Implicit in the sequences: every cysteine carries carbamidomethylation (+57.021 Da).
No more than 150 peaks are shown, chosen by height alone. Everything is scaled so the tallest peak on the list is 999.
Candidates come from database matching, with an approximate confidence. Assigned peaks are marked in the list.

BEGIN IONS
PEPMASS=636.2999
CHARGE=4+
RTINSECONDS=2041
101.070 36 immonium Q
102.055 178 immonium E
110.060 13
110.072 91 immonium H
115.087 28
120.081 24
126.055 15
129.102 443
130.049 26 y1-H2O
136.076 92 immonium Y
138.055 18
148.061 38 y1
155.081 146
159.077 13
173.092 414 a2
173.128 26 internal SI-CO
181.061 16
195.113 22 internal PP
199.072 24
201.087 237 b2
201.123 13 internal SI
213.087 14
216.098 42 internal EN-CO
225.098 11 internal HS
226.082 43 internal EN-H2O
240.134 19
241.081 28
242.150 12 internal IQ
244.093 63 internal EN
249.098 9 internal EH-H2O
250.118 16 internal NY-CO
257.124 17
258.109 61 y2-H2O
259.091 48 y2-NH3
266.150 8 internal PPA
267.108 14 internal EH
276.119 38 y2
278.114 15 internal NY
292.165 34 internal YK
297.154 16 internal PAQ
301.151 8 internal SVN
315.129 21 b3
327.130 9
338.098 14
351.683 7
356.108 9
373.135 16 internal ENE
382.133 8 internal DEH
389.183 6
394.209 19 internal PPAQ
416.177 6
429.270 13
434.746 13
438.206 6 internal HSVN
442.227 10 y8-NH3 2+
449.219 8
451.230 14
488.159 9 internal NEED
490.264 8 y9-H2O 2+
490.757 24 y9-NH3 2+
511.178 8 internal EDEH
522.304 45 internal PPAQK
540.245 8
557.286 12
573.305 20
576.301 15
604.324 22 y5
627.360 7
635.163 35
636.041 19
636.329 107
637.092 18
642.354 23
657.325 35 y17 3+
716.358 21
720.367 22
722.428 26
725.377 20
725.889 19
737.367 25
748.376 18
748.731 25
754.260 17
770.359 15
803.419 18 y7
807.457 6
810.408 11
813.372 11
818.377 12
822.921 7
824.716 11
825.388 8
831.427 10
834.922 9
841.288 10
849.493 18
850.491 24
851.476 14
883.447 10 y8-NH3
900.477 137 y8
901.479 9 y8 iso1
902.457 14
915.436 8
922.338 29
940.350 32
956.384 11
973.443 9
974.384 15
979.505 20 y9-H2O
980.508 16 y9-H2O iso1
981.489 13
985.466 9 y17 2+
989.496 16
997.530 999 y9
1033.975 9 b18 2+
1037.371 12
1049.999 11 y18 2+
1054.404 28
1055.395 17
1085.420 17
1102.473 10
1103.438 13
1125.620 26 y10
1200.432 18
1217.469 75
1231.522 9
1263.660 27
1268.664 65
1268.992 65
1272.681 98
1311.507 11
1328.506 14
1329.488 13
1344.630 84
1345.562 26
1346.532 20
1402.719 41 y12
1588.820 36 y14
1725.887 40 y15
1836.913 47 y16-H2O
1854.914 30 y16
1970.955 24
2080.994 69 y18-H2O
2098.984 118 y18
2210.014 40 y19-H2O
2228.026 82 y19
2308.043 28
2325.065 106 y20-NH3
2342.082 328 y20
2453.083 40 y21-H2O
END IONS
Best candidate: AENEEDEHSVNYKPPAQKSIQE
How sure: 99%
PTMs: none; Theoretical neutral mass: 2541.1619 Da; Precursor error: +3.4 ppm; Share of listed intensity explained: 63%; Bonds covered: 16 of 21; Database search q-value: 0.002; Organism: Mus musculus; Measured neutral mass: 2541.170 Da; Order not shown by the fragments: A1-E2, S9-V10, N11-Y12, A16-Q17, S19-I20

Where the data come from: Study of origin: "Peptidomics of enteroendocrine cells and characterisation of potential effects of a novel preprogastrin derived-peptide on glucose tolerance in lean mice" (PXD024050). Origin (species): Mus musculus. Take into account that no protease digestion was applied to these peptides. The measurements were made on Q Exactive.